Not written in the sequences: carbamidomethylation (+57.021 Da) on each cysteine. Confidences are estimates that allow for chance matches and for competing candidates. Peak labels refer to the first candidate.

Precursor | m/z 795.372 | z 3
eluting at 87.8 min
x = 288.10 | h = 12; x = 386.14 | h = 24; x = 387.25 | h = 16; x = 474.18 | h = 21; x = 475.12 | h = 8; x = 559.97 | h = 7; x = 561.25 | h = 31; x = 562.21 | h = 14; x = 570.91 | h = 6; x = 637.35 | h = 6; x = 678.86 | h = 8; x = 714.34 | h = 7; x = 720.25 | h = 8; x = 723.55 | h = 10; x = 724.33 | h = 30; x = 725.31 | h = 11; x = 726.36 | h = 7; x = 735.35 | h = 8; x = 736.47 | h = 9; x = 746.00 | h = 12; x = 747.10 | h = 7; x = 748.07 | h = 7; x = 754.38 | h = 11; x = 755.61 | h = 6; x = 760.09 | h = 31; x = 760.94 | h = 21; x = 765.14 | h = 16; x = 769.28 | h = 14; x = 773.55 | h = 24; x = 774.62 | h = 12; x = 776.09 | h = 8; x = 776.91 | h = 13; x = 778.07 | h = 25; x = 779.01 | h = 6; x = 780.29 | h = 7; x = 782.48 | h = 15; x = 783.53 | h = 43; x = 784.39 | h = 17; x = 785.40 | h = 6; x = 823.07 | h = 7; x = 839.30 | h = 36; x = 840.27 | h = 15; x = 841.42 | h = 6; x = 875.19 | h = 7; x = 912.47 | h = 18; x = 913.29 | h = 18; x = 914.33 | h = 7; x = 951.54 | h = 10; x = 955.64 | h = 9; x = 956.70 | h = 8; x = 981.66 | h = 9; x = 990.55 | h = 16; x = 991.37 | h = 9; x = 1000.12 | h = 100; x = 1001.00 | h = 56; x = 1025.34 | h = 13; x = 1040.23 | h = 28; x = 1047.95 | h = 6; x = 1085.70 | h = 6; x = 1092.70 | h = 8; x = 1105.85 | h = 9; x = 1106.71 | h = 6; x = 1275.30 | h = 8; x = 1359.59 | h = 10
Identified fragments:
y2 +LR	288.10
y4 +SV	474.18
y5 +S	561.25
y6 +Y	724.33
y7 +D	839.30
y8 +W	1025.34
y9^2 +D	570.91
y11^2 +SE	678.86
y12^2 +D	736.47
y16^2	951.54
y17^2 +P	1000.12
y19^2 +NA	1092.70
b4	386.14
b7 +PPG	637.35
b13	1359.59
b14^2 +W	773.55
b16^2 +DY	912.47
b20^2	1105.85
b18-H2O^2	990.55
y4+i	475.12
y6+i	725.31
y7+i	840.27
Matches:
1. VTNAPPGYLDSEDWDYSSVLR (prob. 60%)
2. ISNAPPGYLDSEDWDYSSVLR (prob. 40%)
The fragments do not clearly separate these candidates.
Observed mass: 2383.094 Da

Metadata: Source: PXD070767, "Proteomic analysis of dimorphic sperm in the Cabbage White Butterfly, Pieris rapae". Source species: Pieris rapae rapae. The protease here was trypsin. Recorded with CID fragmentation (instrument: Orbitrap Fusion Lumos). Fragments were measured at unit resolution, so match them within 0.5 m/z.